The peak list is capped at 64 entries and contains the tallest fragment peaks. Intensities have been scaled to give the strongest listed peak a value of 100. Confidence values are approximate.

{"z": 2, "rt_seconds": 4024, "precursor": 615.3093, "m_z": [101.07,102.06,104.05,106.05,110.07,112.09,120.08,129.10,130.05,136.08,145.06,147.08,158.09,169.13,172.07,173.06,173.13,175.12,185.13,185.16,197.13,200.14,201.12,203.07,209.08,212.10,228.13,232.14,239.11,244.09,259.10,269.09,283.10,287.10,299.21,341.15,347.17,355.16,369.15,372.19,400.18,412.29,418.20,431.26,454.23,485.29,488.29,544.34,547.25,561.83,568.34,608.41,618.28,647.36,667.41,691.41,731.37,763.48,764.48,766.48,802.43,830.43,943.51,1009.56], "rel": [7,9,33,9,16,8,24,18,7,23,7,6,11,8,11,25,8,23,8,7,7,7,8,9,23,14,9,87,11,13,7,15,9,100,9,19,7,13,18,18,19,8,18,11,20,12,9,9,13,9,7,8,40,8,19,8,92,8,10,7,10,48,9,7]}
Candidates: {"DGNLVLAEADGR": 0.99}
Mods: none | Precursor mass error: -0.6 ppm | Matched intensity: 55% | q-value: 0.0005 | Cleavage: one end was not made by the enzyme | Order not fixed by the main ion series: D1-G2
Assigned peaks:
- E immonium, 102.06
- R-NH3 immonium, 112.09
- a2, 145.06
- y1-NH3, 158.09
- internal GN, 172.07
- b2, 173.06
- y1, 175.12
- internal LA, 185.13
- internal NL-CO, 200.14
- internal NL, 228.13
- y2, 232.14
- internal ADG, 244.09
- a3, 259.10
- b3-H2O, 269.09
- b3, 287.10
- y3, 347.17
- a4, 372.19
- b4, 400.18
- y4, 418.20
- y5, 547.25
- y6, 618.28
- y7, 731.37
- y8, 830.43

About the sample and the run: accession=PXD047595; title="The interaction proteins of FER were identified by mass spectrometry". organism=Arabidopsis thaliana. Digestion: trypsin. The spectra come from Q Exactive Plus, and fragmentation was by HCD.